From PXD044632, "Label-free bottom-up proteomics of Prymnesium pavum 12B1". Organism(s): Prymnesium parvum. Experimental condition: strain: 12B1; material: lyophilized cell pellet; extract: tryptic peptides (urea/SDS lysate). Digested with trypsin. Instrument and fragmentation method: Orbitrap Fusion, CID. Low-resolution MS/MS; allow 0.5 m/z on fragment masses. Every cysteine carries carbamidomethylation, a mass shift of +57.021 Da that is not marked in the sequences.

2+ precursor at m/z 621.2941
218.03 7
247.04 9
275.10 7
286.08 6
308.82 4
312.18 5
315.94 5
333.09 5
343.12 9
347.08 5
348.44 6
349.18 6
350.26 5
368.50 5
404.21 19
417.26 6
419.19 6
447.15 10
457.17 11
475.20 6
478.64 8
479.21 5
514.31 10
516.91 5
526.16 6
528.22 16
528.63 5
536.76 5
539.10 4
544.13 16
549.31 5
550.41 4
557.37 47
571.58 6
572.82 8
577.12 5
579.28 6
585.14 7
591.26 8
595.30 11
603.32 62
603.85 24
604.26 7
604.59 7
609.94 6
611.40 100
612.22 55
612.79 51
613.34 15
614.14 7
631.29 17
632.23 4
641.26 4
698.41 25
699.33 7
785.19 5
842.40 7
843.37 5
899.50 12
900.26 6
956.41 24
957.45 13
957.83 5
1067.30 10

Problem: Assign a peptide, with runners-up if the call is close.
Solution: DAVGGGSSPPNQR, very strong, 99%

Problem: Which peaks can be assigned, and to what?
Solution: 343.12: b4, 417.26: y3, 457.17: b6, 478.64: y10(2+), 514.31: y4, 526.16: b7-H2O, 528.22: y11(2+), 544.13: b7, 603.32: a8, 611.40: y5, 631.29: b8, 632.23: b8 isotope, 698.41: y6, 699.33: y6 isotope, 842.40: y8, 899.50: y9, 956.41: y10, 957.45: y10 isotope

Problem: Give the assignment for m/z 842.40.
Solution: m/z 842.40 is labelled y8, which refers to the last 8 residues (GSSPPNQR), charge 1+.

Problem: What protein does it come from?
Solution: Plastid lipid-associated protein/fibrillin conserved domain-containing protein (AB1Y20_022353, A0AB34JGU3), residues 55 to 67.

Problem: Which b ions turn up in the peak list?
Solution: b4, b6, b7 and b8.

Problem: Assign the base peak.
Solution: The ion observed at m/z 611.40 is y5. It represents the last 5 residues (PPNQR), charge 1+.